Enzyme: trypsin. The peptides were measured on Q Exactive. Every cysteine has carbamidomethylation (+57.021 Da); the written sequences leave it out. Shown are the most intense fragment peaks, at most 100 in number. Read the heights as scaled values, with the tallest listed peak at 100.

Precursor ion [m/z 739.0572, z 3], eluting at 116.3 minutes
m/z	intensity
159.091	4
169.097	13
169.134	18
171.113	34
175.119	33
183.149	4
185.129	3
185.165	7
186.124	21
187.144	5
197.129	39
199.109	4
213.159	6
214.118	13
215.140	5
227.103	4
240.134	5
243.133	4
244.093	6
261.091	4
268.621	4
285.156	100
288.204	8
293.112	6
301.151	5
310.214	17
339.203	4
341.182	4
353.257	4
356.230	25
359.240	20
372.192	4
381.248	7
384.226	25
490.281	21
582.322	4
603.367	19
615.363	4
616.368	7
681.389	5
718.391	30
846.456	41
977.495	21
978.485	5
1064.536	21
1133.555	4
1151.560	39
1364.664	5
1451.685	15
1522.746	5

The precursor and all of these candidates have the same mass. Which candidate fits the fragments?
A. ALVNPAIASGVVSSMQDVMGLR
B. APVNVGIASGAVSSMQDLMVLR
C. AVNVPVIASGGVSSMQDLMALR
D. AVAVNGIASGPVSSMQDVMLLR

Select C (AVNVPVIASGGVSSMQDLMALR). Matches among the b and y ions: 3 for A, 3 for B, 16 for C and 3 for D.

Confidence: secure, 99%
Identified fragments: internal VP-CO = 169.13, b2 = 171.11, y1 = 175.12, internal IA = 185.13, internal VI-CO = 185.17, internal VN-CO = 186.12, internal VP = 197.13, internal VI = 213.16, internal VN = 214.12, internal QD = 244.09, b3 = 285.16, y2 = 288.20, internal SGGV = 301.15, internal PVI = 310.21, a4 = 356.23, y3 = 359.24, internal PVIA = 381.25, b4 = 384.23, y4 = 490.28, y5 = 603.37, y6 = 718.39, y7 = 846.46, y8 = 977.50, y9 = 1064.54, y10-H2O = 1133.56, y10 = 1151.56, y13 = 1364.66, y14 = 1451.69, y15 = 1522.75